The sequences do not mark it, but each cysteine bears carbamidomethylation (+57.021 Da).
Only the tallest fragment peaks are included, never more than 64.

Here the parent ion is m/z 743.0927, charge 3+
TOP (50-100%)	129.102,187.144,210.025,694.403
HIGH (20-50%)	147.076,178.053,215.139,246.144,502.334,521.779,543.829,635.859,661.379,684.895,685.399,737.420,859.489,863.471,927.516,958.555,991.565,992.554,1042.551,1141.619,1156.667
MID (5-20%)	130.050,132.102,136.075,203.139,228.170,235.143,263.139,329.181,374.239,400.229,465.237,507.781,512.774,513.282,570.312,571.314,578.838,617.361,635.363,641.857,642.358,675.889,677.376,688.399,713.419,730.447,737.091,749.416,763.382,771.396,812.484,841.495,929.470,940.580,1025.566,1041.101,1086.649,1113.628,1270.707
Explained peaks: 147.076 y1, 246.144 y2, 374.239 y3, 502.334 y4, 617.361 y5, 730.447 y6, 859.489 y7, 958.555 y8, 1086.649 y9, 543.829 y9^2+, 400.229 b3, 642.358 b5, 771.396 b6, 929.470 b8, 465.237 b8^2+, 1042.551 b9, 521.779 b9^2+, 1141.619 b10, 571.314 b10^2+, 635.363 b11^2+, 684.895 b12^2+, 749.416 b13^2+, 863.471 b15^2+, 927.516 b16^2+, 991.565 b17^2+, 1041.101 b18^2+, 130.050 y1-NH3, 713.419 y6-NH3, 512.774 b9-H2O^2+, 675.889 b12-H2O^2+, 1113.628 a10, 737.091 prec-H2O^3+, 737.420 prec-NH3^3+, 228.170 int. VK, 685.399 b12^2+ isotope
Proposed sequence: RKDIEEASLVKVELDKKVQ (prob. 0.99)
Modified residues: none
Elemental formula: C97H171N27O32
Calculated monoisotopic mass: 2226.2583 Da
Precursor error: -0.9 ppm
Intensity explained: 50%
Backbone bonds with an ion: 14 of 18
Specificity: one end was not made by the enzyme
Order taken from the database: R1-D3, I4-E5, A7-S8

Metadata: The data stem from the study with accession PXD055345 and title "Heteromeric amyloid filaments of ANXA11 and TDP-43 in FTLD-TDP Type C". Sample organism: Homo sapiens. Recorded for this sample: material: prefrontal cortex, sarkosyl-insoluble filament extract; clinical group: FTLD-TDP type C; extract: sarkosyl-insoluble, chymotrypsin digest; fraction: 3. Proteins were cut into peptides with chymotrypsin. MS/MS on Q Exactive Plus, fragmentation by HCD.